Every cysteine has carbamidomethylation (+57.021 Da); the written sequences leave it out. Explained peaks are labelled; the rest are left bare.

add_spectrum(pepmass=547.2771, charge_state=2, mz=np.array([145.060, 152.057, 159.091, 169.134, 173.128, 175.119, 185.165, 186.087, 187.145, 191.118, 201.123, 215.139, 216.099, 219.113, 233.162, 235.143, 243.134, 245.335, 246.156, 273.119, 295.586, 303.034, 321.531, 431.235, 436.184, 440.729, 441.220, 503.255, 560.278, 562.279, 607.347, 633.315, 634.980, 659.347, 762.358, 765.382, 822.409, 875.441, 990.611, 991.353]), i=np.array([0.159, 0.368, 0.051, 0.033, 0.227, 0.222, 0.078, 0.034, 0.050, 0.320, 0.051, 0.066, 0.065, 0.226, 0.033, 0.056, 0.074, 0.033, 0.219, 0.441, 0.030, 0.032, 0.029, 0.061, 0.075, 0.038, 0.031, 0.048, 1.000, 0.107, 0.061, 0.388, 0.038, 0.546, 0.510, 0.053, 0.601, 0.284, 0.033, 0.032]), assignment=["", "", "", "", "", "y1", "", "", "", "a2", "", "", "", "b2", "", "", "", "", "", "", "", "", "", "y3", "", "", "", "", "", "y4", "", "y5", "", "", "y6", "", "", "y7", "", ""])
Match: AFIEAMQQR
Conf.: secure
Lower-ranked matches: none found
Mods: none; Elemental formula: C47H76N14O14S; Mass error: +0.9 ppm; Explained intensity: 31%; Cleavages seen: 6 of 8; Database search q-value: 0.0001; Protein match: Kinesin-like protein klp-19 (klp-19, O45935); Location: 517-525; Protein's organism: Caenorhabditis elegans; Measured neutral mass: 1092.540 Da

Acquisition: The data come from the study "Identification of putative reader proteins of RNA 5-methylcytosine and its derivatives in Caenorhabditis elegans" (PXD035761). Origin (species): Caenorhabditis elegans. Experimental condition: material: whole worm lysate, RNA bait pulldown; time: gravid adult; medium: NGM plates with E. coli HB101. Enzyme used for proteolysis: trypsin. Source instrument: Q Exactive. Multiply charged fragments may be listed at their singly charged m/z, since the data were charge-deconvoluted.